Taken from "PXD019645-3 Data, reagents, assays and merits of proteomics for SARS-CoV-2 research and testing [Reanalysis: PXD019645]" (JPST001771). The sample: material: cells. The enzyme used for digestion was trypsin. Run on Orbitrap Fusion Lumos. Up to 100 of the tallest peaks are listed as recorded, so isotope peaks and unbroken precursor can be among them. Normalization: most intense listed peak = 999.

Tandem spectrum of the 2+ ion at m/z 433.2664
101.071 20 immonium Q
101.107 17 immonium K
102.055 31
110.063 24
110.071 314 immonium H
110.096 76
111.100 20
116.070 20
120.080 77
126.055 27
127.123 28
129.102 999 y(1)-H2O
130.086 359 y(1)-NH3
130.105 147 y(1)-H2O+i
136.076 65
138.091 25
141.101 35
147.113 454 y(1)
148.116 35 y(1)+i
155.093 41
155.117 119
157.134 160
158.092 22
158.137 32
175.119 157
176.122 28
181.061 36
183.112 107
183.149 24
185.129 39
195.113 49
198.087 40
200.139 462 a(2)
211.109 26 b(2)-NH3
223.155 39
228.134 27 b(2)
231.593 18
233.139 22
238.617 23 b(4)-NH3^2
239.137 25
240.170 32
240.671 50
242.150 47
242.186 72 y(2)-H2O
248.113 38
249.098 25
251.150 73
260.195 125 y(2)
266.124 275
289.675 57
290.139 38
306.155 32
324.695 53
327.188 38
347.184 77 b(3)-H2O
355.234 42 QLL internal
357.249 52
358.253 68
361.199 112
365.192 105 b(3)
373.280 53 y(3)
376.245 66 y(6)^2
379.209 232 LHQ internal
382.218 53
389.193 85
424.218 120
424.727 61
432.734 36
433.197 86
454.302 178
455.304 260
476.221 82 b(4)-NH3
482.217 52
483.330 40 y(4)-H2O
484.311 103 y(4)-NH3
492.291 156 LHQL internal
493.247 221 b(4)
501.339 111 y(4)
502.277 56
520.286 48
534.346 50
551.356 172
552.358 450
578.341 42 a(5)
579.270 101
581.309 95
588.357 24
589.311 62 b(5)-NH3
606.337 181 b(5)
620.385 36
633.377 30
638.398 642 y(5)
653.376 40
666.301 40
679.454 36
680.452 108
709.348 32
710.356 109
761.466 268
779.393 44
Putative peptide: NLHQLLK
Reliability: moderate, 80%
Could also be: NLHQILK (very low, 20%)